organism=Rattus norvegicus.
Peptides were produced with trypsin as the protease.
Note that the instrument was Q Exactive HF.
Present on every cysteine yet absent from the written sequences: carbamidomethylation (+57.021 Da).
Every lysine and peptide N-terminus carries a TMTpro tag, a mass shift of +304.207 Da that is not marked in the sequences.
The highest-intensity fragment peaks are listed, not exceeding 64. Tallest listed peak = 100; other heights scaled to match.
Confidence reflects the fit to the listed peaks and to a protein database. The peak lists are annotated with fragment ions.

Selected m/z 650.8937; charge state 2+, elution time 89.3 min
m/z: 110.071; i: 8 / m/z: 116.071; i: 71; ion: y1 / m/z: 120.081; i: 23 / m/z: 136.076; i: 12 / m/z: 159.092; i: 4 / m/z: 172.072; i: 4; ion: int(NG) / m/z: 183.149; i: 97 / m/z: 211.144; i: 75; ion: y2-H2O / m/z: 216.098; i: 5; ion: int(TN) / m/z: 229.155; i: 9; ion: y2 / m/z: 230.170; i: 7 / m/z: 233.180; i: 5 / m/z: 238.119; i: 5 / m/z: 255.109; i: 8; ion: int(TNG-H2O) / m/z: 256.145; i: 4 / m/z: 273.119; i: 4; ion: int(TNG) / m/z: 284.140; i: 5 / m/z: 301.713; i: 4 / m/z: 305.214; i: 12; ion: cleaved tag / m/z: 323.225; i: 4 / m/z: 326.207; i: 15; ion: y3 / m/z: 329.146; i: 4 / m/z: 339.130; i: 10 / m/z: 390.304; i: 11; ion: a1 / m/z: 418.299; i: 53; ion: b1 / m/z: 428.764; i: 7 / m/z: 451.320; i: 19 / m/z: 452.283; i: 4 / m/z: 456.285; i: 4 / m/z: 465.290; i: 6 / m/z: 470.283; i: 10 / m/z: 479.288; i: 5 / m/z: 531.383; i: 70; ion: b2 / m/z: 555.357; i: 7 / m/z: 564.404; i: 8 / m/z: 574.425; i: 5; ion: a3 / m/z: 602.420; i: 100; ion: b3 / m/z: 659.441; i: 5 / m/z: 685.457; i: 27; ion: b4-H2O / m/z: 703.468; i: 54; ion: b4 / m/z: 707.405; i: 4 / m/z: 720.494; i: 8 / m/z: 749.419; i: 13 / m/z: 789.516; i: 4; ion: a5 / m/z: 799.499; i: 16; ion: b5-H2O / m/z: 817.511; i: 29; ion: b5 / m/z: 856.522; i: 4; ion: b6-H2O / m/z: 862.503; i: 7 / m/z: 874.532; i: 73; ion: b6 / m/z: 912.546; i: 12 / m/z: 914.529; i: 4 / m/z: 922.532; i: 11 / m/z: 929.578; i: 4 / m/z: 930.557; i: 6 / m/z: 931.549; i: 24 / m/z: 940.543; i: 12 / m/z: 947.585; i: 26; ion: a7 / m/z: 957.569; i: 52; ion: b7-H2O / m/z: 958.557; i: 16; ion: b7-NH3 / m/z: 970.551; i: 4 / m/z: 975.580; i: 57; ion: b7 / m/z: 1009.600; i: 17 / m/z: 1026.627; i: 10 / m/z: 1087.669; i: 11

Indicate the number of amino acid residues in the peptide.
The peptide has 10 residues.

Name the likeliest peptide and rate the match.
- LLATNGTPLP (0.99)